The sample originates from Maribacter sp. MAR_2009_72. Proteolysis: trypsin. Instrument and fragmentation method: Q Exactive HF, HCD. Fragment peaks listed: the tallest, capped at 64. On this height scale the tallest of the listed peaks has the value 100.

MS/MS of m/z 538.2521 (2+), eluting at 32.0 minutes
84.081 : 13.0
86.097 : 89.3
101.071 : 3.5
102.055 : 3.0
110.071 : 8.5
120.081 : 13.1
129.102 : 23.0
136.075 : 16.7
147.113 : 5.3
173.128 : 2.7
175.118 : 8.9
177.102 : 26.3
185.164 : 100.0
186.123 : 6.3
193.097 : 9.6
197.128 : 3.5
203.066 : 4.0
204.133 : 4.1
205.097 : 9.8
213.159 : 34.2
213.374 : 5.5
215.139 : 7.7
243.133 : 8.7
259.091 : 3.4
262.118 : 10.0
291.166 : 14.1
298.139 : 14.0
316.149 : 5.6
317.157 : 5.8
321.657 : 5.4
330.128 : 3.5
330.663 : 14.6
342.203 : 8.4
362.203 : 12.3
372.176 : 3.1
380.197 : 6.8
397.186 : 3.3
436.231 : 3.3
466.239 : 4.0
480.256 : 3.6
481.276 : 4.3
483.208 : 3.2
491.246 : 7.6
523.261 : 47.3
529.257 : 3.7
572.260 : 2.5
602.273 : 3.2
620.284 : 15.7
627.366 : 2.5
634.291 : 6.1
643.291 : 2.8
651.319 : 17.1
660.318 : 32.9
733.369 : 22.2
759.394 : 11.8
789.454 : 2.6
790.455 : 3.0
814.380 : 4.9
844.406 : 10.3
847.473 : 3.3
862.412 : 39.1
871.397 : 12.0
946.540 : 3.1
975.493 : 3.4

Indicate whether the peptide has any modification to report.
No modifications to list.

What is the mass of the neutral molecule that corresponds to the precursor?
1074.490 Da [(m/z − 1.00728) × 2].

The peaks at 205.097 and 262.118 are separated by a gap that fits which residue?
The two peaks differ by 57.021; this matches glycine (G), residue mass 57.021.

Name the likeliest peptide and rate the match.
GFGYQGGAYR - 0.99

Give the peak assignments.
y5 (523.26), a2 (177.10), y6 (651.32), imm Y (136.08), imm F (120.08), y8 (871.40), b3 (262.12), b2 (205.10), y1 (175.12), y6-NH3 (634.29), y7 (814.38), y4 (466.24), imm Q (101.07)
Looks chimeric with: VIEIEEASGK [z=2] - y1 (147.11), y2 (204.13), b2 (213.16), y3 (291.17), b3 (342.20), y4 (362.20), y5 (491.25), y6 (620.28), y7 (733.37), y8 (862.41), y9 (975.49)